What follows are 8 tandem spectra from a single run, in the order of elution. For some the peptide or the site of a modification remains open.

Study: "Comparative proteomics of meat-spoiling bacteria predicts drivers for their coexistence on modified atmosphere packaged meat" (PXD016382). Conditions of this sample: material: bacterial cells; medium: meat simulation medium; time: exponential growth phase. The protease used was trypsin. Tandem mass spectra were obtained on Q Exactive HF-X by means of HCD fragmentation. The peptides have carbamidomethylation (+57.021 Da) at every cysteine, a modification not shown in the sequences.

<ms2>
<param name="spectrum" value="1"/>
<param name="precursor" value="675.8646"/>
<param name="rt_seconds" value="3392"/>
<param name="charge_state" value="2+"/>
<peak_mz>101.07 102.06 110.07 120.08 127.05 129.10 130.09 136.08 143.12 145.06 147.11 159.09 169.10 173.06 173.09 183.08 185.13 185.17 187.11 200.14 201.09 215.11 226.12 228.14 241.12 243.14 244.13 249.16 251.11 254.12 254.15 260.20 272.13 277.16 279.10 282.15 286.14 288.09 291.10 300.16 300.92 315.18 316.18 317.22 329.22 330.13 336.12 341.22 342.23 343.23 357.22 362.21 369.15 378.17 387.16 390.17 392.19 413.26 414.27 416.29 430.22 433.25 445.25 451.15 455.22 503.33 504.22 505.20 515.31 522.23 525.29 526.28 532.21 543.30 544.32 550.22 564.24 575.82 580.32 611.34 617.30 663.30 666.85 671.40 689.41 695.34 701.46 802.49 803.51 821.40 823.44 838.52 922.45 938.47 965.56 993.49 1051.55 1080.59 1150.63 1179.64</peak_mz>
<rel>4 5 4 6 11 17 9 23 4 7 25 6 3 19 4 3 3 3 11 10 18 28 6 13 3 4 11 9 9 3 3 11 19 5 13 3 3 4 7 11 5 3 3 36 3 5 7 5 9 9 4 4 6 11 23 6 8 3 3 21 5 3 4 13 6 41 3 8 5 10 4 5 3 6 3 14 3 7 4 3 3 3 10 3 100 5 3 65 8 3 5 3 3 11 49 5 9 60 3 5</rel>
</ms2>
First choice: EAVIDKDFASQK (confidence 0.90)
Peak labels: y1 (147.11); b2 (201.09); y1-H2O (129.10); y8 (938.47); b3 (300.16); precursor-H2O++ (666.85); y1-NH3 (130.09); y9 (1051.55); y10++ (575.82); immonium F (120.08); y9++ (526.28); y7 (823.44); y6 (695.34); a1 (102.06); immonium Q (101.07); y3 (362.21); a2 (173.09); y5 (580.32); b3-H2O (282.15); y11++ (611.34); b2-H2O (183.08); y10 (1150.63); y4 (433.25)

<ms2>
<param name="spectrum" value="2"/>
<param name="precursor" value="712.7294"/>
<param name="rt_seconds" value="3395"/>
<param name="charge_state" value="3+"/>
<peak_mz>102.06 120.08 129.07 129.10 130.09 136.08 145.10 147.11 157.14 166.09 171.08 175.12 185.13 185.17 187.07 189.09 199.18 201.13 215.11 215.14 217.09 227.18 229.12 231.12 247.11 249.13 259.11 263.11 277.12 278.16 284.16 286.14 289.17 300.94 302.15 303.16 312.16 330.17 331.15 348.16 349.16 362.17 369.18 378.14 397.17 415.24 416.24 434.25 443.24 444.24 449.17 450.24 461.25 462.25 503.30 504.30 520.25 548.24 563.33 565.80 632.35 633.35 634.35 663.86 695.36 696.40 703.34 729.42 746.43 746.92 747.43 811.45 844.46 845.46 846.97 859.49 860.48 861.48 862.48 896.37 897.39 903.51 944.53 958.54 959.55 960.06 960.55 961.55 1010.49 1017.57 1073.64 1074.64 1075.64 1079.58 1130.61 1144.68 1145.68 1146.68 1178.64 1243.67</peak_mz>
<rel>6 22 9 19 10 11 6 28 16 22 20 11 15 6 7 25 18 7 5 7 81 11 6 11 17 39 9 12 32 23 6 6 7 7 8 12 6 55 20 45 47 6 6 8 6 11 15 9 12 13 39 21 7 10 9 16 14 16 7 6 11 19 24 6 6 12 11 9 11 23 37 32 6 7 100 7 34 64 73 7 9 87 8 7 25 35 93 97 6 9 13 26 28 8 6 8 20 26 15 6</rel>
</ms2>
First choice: TDILAETGIREPLYITAMK isolated at M+1 (confidence 0.99)
Peak labels: y15++ (846.97); y17++ iso1 (960.55); y16++ (903.51); b2 (217.09); b3 (330.17); y13++ iso1 (747.43); y17++ (960.06); y14++ (811.45); y1 (147.11); a2 (189.09); y13++ (746.92); y2 (278.16); y4 (450.24); y1-H2O (129.10); y12++ (696.40); immonium Y (136.08); y1-NH3 (130.09); y18++ (1017.57); y5 (563.33); b3-H2O (312.16); immonium E (102.06)

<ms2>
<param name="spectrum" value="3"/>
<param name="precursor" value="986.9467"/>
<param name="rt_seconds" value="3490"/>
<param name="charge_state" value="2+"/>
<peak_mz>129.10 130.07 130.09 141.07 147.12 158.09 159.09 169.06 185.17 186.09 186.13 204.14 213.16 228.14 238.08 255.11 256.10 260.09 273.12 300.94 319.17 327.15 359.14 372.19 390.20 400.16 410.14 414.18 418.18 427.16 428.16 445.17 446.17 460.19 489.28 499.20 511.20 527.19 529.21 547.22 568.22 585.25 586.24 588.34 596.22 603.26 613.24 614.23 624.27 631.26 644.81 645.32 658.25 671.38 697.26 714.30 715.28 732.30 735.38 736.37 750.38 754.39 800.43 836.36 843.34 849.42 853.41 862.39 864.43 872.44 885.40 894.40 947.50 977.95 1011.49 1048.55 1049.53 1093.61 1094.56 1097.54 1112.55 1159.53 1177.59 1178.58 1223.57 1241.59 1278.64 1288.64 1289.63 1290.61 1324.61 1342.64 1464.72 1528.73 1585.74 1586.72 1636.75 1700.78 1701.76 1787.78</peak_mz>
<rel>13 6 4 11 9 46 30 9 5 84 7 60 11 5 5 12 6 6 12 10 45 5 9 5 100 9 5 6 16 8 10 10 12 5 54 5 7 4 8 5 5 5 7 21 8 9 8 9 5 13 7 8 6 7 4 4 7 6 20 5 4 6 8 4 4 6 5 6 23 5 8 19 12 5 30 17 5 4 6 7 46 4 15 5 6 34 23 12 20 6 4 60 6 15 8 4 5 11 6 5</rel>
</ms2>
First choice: NASN[Deamidated]GWTETFEM[Oxidation]VVADGK (confidence 0.98)
Peak labels: y4 (390.20); b2 (186.09); y2 (204.14); y12 (1342.64); y5 (489.28); a2 (158.09); y10 (1112.55); y3 (319.17); y11 (1241.59); y9 (1011.49); immonium W (159.09); y8 (864.43); y12-CH4SO (1278.64); y6 (588.34); y7 (735.38); y16++ (894.40); y10-CH4SO (1048.55); y11-CH4SO (1177.59); y13 (1528.73); b6 (631.26); y1-H2O (129.10); b3 (273.12); int(SN[Deamidated]GW) (446.17); b3-H2O (255.11); y9-CH4SO (947.50); y15 (1700.78); b5 (445.17); b2-NH3 (169.06); a6 (603.26); y1 (147.12); b6-NH3 (614.23); int(N[Deamidated]GW) (359.14); b6-H2O (613.24); b5-H2O (427.16); y8-CH4SO (800.43); y16-H2O++ (885.40); y14 (1585.74); b7-NH3 (715.28); y2-H2O (186.13); y7-CH4SO (671.38); b3-NH3 (256.10); int(SN[Deamidated]G) (260.09); b7 (732.30); y11-H2O (1223.57); y13-CH4SO (1464.72); int(N[Deamidated]GWT) (460.19); y4-H2O (372.19); y16 (1787.78); precursor-H2O++ (977.95); y1-NH3 (130.09); b7-H2O (714.30); y12-H2O (1324.61); b8-H2O (843.34)

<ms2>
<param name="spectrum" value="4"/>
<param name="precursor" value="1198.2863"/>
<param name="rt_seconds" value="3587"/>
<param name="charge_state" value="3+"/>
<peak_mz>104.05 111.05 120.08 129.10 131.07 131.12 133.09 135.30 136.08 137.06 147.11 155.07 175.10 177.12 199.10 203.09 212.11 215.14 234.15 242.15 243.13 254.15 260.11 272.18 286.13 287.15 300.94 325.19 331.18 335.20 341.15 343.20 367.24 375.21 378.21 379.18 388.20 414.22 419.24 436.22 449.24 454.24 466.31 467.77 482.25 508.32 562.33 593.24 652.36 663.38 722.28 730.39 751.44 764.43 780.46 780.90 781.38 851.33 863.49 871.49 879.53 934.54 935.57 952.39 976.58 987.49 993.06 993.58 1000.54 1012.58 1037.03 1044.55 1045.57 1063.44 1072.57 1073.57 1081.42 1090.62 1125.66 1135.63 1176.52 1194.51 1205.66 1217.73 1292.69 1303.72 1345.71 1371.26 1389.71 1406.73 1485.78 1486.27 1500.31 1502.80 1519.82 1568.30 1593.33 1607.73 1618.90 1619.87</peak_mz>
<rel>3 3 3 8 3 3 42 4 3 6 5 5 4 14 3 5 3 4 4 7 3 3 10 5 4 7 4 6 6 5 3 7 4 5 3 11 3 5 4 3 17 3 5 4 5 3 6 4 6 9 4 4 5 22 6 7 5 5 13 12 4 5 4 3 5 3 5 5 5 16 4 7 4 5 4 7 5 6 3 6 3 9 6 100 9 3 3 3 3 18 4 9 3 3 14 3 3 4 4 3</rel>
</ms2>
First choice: MAGFGEEETEIKPGMPVGLVINSDNLVTTINTSK isolated at M+1 (confidence 0.99)
Peak labels: y7 (764.43); y13 (1406.73); y4 (449.24); y14 (1519.82); y8 (863.49); b3 (260.11); y6 (663.38); y12 (1292.69); b11 (1194.51); y1-H2O (129.10); y5 (562.33); y11 (1205.66); y22++ (1135.63); y10 (1090.62); y3 (335.20); int(PGMPV) (482.25); b2 (203.09); int(PVGLV) (466.31); y1 (147.11); y9 (976.58); b10 (1081.42); int(KPGM) (414.22); b8 (851.33); y19++ (993.06); b6 (593.24); y15 (1618.90); y2 (234.15); int(PVGL) (367.24); b20++ (1037.03); a2 (175.10); b15 (1607.73); int(PGM) (286.13); y13-NH3 (1389.71); y30++ (1593.33); y14-NH3 (1502.80); b19++ (987.49); int(PVG) (254.15); immonium F (120.08); y28++ (1500.31); y26++ (1371.26); immonium M (104.05); b9 (952.39)

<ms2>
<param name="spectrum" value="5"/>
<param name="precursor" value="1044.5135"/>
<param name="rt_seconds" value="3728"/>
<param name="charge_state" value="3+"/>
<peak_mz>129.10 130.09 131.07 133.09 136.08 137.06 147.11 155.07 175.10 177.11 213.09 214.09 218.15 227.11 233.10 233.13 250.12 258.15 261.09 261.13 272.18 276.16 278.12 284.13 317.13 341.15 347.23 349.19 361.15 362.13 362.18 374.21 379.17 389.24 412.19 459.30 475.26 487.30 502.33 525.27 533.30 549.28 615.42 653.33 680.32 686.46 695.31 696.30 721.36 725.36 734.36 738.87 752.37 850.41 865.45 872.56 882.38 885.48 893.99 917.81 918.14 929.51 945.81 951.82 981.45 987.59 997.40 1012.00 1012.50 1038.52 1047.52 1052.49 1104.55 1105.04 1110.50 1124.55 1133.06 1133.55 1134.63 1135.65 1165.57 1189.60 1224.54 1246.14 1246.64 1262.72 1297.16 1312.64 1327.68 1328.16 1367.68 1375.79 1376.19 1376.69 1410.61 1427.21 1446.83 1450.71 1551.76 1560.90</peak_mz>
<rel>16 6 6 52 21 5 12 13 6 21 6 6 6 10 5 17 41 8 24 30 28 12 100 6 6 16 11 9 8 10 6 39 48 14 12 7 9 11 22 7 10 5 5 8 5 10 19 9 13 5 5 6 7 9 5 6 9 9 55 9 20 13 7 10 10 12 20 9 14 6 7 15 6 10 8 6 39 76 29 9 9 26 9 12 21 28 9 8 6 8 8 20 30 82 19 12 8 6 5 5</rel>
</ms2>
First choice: NYTPYLIGN[Deamidated]AGSQSLTHFLAMEGMGESLK isolated at M+1 (confidence 0.65) or NYTPYLIGNAGSQSLTHFLAMEGMGESLK isolated at M+2 (confidence 0.25)
Peak labels, taking the likeliest candidate: b2 (278.12); y26++ (1376.69); y22++ (1133.55); b3 (379.17); a2 (250.12); int(PYL) (374.21); b2-NH3 (261.09); immonium Y (136.08); y1-H2O (129.10); y10 (1052.49); y19++ iso1 (1012.50); y7 (721.36); y1 (147.11); y27++ (1427.21); y3 (347.23); int(PYLI) (487.30); y5 (533.30); y21++ (1105.04); y9 (981.45); y19++ (1012.00); int(TPYL) (475.26); y8 (850.41); b11 (1165.57); y12 (1312.64); y5-H2O++ (258.15); y25++ (1328.16); y26-H2O++ (1367.68); b3-H2O (361.15); y20++ (1047.52); b6 (752.37); y1-NH3 (130.09); int(YTP) (362.18); b7 (865.45); y13++ (725.36); b6-H2O (734.36)

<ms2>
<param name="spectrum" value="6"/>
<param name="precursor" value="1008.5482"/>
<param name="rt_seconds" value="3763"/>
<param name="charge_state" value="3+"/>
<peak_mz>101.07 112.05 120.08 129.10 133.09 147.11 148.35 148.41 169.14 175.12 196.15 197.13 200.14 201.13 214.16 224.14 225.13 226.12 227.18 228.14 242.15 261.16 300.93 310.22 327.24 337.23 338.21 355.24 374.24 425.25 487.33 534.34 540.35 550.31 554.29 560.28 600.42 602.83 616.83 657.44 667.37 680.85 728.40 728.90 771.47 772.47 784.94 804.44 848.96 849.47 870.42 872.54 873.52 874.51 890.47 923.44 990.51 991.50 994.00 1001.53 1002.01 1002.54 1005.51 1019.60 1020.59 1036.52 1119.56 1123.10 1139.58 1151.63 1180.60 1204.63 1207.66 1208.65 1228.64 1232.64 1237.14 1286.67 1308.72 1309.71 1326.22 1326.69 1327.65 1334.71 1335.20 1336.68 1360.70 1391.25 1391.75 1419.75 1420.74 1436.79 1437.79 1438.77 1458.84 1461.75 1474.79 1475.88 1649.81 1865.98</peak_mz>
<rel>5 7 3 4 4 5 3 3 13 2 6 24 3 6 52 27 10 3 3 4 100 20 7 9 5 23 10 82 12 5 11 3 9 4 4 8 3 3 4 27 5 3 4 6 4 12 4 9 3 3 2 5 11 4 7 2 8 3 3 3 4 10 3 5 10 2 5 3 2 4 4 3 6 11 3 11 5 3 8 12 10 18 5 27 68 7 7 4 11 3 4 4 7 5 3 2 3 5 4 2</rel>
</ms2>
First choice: unassigned

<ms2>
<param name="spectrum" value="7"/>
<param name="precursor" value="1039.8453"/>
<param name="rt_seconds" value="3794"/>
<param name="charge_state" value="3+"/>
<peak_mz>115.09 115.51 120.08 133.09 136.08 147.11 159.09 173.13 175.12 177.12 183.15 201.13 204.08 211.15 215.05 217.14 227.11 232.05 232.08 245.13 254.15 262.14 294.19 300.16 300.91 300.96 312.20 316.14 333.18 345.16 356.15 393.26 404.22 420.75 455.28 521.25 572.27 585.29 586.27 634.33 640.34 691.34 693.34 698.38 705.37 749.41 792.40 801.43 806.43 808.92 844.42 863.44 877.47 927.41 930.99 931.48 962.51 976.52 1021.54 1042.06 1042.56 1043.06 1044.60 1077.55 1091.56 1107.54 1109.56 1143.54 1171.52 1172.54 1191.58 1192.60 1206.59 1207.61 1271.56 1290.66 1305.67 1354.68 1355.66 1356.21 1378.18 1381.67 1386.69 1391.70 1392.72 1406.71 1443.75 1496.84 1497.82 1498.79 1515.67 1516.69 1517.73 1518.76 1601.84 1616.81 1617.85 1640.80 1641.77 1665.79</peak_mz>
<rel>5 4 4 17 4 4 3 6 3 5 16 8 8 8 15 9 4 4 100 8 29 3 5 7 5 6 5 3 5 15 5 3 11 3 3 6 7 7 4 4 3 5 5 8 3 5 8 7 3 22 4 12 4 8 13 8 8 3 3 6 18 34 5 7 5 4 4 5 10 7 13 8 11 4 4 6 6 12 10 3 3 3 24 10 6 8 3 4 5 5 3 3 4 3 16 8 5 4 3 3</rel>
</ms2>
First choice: ACIPEESIHSM[Oxidation]PFPITVTDVASAIMAADK (confidence 0.40) or something unlisted (confidence 0.60)
Peak labels: b2 (232.08); b3 (345.16); y4 (404.22); a2 (204.08); y12 (1192.60); y14 (1392.72); y3 (333.18); int(PIT-H2O) (294.19); int(PIT) (312.20); int(PEE) (356.15); y11 (1091.56); y1 (147.11); y21++ (1109.56); b11 (1271.56); immonium F (120.08); int(PFPI) (455.28); y26-H2O++ (1378.18); y10 (976.52); y27++ (1443.75); b13 (1515.67); y2 (262.14)

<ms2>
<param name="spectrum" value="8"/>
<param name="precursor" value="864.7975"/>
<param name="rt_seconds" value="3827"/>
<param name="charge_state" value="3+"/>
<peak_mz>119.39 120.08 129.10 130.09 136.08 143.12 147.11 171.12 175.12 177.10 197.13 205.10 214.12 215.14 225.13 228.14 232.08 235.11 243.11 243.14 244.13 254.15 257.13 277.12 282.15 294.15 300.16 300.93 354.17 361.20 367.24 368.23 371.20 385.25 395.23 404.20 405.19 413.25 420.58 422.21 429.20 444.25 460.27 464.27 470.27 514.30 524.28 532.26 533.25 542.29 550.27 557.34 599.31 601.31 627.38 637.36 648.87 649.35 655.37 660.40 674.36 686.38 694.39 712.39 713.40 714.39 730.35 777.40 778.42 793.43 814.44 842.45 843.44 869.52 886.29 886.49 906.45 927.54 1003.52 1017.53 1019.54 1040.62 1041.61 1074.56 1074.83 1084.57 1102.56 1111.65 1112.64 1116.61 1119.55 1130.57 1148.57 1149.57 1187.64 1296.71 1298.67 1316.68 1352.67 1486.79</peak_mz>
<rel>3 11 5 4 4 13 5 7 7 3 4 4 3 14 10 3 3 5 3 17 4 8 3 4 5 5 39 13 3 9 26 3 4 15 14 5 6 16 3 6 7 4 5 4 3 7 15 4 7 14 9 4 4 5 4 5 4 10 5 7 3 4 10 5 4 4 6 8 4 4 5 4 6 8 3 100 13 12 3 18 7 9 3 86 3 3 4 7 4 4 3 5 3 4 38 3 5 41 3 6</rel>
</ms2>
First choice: KDTVLEQLLAQGFEIEQVQQM[Oxidation]K isolated at M+1 (confidence 0.99)
Peak labels: y7 (906.45); immonium F (120.08); y5 (649.35); y4 (550.27); b9 (1040.62); y6 (777.40); y8 (1019.54); b10 (1111.65); y4-NH3 (533.25); y3-NH3 (405.19); y3 (422.21); y1 (147.11); b7 (814.44); y3-H2O (404.20); y1-H2O (129.10); y2 (294.15); y9-H2O (1130.57); b12++ (648.87); y7-CH4SO (842.45); int(LEQ) (371.20); b6 (686.38); y1-NH3 (130.09); b8++ (464.27); b2 (244.13); b5 (557.34); b13-H2O++ (713.40); b14-NH3++ (778.42); y9 iso1 (1149.57); b4 (444.25); y2-NH3 (277.12); y9 (1148.57); y11 (1352.67); int(AQG) (257.13); int(VLEQ) (470.27); y9-CH4SO (1084.57)